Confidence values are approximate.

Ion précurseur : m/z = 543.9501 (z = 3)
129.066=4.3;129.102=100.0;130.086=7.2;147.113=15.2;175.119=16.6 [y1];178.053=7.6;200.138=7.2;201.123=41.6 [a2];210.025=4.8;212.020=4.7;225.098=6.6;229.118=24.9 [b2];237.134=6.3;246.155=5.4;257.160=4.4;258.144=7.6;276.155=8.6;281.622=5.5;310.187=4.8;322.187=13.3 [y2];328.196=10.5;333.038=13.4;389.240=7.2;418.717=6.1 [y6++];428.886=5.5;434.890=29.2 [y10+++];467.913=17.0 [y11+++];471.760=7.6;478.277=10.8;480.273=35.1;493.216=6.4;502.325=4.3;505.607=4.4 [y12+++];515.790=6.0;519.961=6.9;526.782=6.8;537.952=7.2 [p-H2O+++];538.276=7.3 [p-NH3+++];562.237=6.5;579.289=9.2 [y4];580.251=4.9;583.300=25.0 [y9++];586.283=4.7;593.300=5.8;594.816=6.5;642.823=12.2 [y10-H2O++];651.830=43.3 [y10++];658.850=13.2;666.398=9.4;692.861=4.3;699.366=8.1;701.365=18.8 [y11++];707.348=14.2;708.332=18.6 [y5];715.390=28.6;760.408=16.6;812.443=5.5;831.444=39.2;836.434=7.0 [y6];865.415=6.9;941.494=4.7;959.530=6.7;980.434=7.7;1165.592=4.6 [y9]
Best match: DLVHSNKKEQEFR (high, 99%)
Molecular formula: C70H112N22O23
Theoretical neutral mass: 1628.8271 Da
Explained intensity: 37%
Backbone bonds with an ion: 9 of 12
Order taken from the database: S5-K7, Q10-E11
Looks chimeric with: GAKAEEILEK (2+), giving b2 129.066, y1 147.113, b3 257.160, y2 276.155, b4 328.196, y3 389.240, y4 502.325, b6 586.283, b7 699.366, y6 760.408, y7 831.444, b9 941.494

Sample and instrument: Organisms in this study: Homo sapiens and Mus musculus. The protein sample was treated with trypsin for digestion. These spectra were measured on Q Exactive.